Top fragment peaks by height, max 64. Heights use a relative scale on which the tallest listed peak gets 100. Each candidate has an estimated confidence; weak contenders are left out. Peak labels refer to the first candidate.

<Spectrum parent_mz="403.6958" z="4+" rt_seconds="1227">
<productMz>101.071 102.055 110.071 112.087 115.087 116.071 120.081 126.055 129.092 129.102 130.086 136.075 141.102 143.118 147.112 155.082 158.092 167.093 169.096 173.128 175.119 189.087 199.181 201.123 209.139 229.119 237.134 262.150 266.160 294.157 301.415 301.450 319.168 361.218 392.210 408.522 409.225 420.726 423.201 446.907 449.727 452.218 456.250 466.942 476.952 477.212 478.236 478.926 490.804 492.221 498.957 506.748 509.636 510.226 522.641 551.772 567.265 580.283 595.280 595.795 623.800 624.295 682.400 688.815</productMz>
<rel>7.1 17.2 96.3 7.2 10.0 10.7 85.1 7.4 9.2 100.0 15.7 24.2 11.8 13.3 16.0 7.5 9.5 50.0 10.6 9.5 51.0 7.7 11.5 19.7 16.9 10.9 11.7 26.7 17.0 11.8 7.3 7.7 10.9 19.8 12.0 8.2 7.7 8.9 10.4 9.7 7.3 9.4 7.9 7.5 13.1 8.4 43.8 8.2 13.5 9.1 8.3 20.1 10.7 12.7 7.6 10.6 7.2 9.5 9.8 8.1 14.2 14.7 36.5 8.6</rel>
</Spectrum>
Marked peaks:
| m/z | ion |
|---|---|
| 102.055 | imm(E) |
| 110.071 | imm(H) |
| 112.087 | imm(R-17) |
| 120.081 | imm(F) |
| 158.092 | y1-17 |
| 167.093 | a1 |
| 175.119 | y1 |
| 201.123 | int VE-28 |
| 209.139 | int HV-28 |
| 229.119 | int VE |
| 237.134 | int HV |
| 262.150 | y2 |
| 266.160 | a2 |
| 294.157 | b2 |
| 319.168 | y8^3 |
| 361.218 | y3 |
| 392.210 | y6^2 |
| 423.201 | b3 |
| 449.727 | y7^2 |
| 478.236 | y8^2 |
| 492.221 | b4-18 |
| 510.226 | b4 |
| 551.772 | y9^2 |
| 595.280 | y10^2 |
Assignment: [Carbamidomethyl]-HVESFGDREHVSR - 0.40; else H[Carbamidomethyl]VESFGDREHVSR - 0.20; else HVE[Carbamidomethyl]SFGDREHVSR - 0.15; else another sequence or form - 0.25
Observed mass: 1610.754 Da

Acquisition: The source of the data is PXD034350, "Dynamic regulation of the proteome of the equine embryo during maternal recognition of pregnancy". The sample originates from Equus caballus. The study examines how the proteome and transcriptome of the equine embryo change during maternal recognition of pregnancy. Embryos were collected by uterine flushing from mares on days 10 to 13 after ovulation, and proteins were compared mainly between small (≤5 mm) and large (≥7 mm) embryos. Sample conditions: material: embryo (conceptus). Protease used: trypsin. Spectra from Q Exactive HF, fragmentation method HCD.